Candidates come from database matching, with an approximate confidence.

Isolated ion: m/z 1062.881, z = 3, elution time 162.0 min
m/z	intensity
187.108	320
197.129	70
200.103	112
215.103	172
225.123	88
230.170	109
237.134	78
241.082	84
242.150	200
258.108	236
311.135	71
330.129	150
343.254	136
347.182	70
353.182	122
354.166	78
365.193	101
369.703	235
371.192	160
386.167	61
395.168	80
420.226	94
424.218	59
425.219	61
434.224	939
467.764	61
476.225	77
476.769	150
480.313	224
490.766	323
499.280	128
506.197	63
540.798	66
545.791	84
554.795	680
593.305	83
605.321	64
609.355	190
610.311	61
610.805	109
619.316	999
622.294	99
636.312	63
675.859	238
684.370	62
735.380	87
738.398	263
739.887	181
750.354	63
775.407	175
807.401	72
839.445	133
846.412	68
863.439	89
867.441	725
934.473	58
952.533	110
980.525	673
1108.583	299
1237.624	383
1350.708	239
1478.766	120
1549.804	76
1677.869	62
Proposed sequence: (+229.16)-LHEEEIQELQAQIQEQHVQIDVDVS (0.90)
Elemental formula: C134[13C]4H221N36[15N]O49 | Bond coverage: 12 of 24 | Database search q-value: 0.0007 | From protein: Vimentin (VIM, P08670) | Organism: Homo sapiens | Order not shown by the fragments: I13-S25
Labelled peaks: 343.254: b1 | 480.313: b2 | 609.355: b3 | 738.398: b4 | 369.703: b4++ | 867.441: b5 | 434.224: b5++ | 980.525: b6 | 490.766: b6++ | 1108.583: b7 | 554.795: b7++ | 1237.624: b8 | 619.316: b8++ | 1350.708: b9 | 675.859: b9++ | 1478.766: b10 | 739.887: b10++ | 1549.804: b11 | 775.407: b11++ | 1677.869: b12 | 187.108: y2-H2O | 846.412: y15-NH3++ | 425.219: b5-H2O++ | 545.791: b7-H2O++ | 610.311: b8-H2O++ | 610.805: b8-NH3++ | 839.445: a5 | 952.533: a6 | 200.103: int QA | 215.103: int DV | 237.134: int HV | 242.150: int IQ | 258.108: int QE | 330.129: int DVD | 353.182: int EIQ-H2O | 365.193: int QHV | 371.192: int EIQ | 386.167: int QEQ | 395.168: int EQH | 230.170: tag ion

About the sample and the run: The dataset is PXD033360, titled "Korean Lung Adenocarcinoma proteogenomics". The sample analysed here came from Homo sapiens. Sample conditions: material: lung tissue; clinical group: never-smoker lung adenocarcinoma without EGFR or ALK alteration; extract: tryptic peptides, high-pH reversed-phase fraction, global proteome; fraction: 18. Protein cleavage by trypsin. Which instrument and fragmentation? Q Exactive and HCD.